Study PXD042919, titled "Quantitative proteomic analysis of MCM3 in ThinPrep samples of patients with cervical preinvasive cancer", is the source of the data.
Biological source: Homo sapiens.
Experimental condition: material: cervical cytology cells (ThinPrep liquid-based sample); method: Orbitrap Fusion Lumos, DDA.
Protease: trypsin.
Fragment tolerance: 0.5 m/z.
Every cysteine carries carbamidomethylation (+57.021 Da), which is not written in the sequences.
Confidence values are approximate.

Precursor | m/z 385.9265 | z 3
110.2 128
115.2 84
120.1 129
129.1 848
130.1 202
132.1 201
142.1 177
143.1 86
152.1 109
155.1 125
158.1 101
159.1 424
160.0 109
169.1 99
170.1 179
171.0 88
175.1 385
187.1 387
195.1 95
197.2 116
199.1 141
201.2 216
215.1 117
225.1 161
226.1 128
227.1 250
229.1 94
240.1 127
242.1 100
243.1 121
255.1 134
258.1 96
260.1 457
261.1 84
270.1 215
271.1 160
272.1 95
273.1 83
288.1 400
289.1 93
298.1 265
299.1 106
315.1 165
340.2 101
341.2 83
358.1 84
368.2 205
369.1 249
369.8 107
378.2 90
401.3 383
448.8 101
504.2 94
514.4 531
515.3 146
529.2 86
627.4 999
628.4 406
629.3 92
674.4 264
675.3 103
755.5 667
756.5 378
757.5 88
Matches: {"LTWKLLLLR": "firm"}
Modified residues: none
Chemical formula: C57H98N14O11
Intensity explained: 41%
Cleavages seen: 6 of 8
Organism: Homo sapiens
Residues whose order the peaks leave open: L1-T2, W3-K4
Interpreted peaks: 627.4: y5 | 755.5: b6 or y6 | 514.4: y4 | 159.1: imm W | 628.4: y5 iso1 | 288.1: y2 | 187.1: a2 | 175.1: y1 | 401.3: y3 | 270.1: y2-H2O | 515.3: y4 iso1 | 215.1: b2 | 158.1: y1-NH3 | 258.1: y4++ | 378.2: y6++ or b6++ | 529.2: b4